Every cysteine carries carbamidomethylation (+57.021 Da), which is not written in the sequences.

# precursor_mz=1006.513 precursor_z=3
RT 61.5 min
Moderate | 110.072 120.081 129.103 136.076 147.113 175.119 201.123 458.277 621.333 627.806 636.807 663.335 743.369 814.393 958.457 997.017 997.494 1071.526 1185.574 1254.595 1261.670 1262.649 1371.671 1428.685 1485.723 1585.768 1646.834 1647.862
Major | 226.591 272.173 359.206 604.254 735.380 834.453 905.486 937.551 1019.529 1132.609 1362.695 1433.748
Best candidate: YMTHAPLGSLNSVGGVATEINAVNYVSPR, 99%
PTMs: none
Molecular formula: C132H209N37O42S
Theoretical neutral mass: 3016.5077 Da
Matched intensity: 76%
Observed mass: 3016.517 Da
Order not fixed by the main ion series: Y1-A5, P6-L7, G8-S9
Peak annotations: y9+ = 1019.529; y3+ = 359.206; y6+ = 735.380; y10+ = 1132.609; y13+ = 1433.748; y12+ = 1362.695; y7+ = 834.453; y2+ = 272.173; b5+ = 604.254; y8+ = 905.486; y11+ = 1261.670; y4+ = 458.277; b12-H2O++ = 627.806; b15++ = 743.369; b12++ = 636.807; y16+ = 1646.834; y5+ = 621.333; y1+ = 175.119; b7+ = 814.393; Imm-Y = 136.076; b11+ = 1185.574; b13+ = 1371.671; b12-H2O+ = 1254.595; b9+ = 958.457; Imm-H = 110.072; b10+ = 1071.526; b15+ = 1485.723; b14+ = 1428.685; SL internal = 201.123

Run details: Organism of origin: Arabidopsis thaliana. enzyme=trypsin. Fragmentation: HCD; instrument: Orbitrap Exploris 240.